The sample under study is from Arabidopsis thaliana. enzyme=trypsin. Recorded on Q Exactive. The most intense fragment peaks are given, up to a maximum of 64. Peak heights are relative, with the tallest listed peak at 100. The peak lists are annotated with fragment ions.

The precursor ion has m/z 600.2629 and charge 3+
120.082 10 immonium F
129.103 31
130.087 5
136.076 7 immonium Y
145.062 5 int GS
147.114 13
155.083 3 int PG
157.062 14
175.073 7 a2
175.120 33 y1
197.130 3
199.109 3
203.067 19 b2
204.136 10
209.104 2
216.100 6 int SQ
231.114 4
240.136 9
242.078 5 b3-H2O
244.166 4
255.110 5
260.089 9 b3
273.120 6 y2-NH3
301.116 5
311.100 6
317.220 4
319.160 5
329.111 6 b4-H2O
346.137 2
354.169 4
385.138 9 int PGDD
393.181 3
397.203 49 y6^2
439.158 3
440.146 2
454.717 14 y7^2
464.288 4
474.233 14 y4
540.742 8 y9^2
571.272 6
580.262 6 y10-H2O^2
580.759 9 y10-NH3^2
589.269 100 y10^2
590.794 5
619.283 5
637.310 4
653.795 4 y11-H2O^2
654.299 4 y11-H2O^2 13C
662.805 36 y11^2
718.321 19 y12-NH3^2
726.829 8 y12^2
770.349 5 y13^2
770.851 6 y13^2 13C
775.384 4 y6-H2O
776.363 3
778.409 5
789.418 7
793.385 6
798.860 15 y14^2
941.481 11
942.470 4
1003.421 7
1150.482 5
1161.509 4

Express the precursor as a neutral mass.
The value is 1797.767 Da, the product of (m/z − 1.00728) and 3.

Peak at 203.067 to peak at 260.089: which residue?
The gap amounts to 57.022; the matching residue is glycine (G) at residue mass 57.021.

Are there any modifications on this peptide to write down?
None to report.

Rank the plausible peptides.
SDGSQFPGDDYRPSDR
Match probability: 99%
Close rivals: none found

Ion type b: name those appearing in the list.
b2 and b3.

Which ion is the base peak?
m/z 589.269 represents y10^2, namely the last 10 residues (PGDDYRPSDR), charge 2+.

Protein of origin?
AT4g34920/F11I11_160 (T11I11.160, Q9SW43), residues 28 to 43; the same sequence is also encoded elsewhere (other genes: 1).

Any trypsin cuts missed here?
Missed cleavages: none.